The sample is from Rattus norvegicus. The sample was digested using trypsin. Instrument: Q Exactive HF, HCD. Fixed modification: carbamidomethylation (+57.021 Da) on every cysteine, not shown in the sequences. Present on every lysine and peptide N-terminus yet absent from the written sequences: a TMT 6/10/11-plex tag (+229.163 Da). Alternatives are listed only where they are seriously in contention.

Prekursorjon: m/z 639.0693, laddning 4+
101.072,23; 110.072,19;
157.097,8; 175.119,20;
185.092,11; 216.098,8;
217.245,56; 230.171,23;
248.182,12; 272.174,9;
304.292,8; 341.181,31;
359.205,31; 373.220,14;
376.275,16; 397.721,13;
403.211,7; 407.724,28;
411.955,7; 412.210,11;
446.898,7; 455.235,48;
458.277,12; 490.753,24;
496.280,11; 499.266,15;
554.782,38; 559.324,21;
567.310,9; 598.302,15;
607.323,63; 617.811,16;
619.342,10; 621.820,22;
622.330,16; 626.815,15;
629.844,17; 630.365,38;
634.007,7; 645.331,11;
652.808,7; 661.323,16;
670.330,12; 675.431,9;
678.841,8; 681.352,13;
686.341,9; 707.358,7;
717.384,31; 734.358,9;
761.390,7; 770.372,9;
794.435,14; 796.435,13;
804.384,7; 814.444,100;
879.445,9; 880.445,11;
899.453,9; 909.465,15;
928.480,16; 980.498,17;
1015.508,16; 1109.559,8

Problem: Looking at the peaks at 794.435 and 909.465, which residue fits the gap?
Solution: Spacing 115.030 -> aspartate (D), residue mass 115.027.

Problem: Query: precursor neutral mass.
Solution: That works out to 2552.248 Da: (m/z − 1.00728) × 4.

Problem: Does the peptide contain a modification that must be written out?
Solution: Nope.

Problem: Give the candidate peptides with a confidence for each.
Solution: EHANIDAQSGSQASNPSATVSPR (almost certain, 99%)

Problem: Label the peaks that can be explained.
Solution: 101.072 = immonium Q, 110.072 = immonium H, 157.097 = internal-PS-28, 175.119 = y1, 185.092 = internal-PS, 216.098 = internal-QS, 230.171 = whole tag, 272.174 = y2, 341.181 = b4^2, 359.205 = y3, 397.721 = b5^2, 407.724 = y8^2, 455.235 = b6^2, 458.277 = y4, 490.753 = b7^2, 496.280 = b2, 499.266 = y10-18^2, 554.782 = b8^2, 559.324 = y5, 567.310 = b3, 598.302 = b9^2, 617.811 = b10-18^2, 626.815 = b10^2, 630.365 = y6, 661.323 = b11-18^2, 670.330 = b11^2, 681.352 = b4, 717.384 = y7, 734.358 = b12^2, 794.435 = b5, 796.435 = y8-18, 804.384 = b14-18^2, 814.444 = y8, 909.465 = b6, 928.480 = y9, 980.498 = b7, 1015.508 = y10

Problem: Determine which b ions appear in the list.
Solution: b2, b3, b4, b5, b6, b7, b8, b9, b10, b11 and b12.

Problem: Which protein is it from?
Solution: NAD-dependent protein deacetylase sirtuin-2 (Sirt2, Q5RJQ4), residues 310 to 332.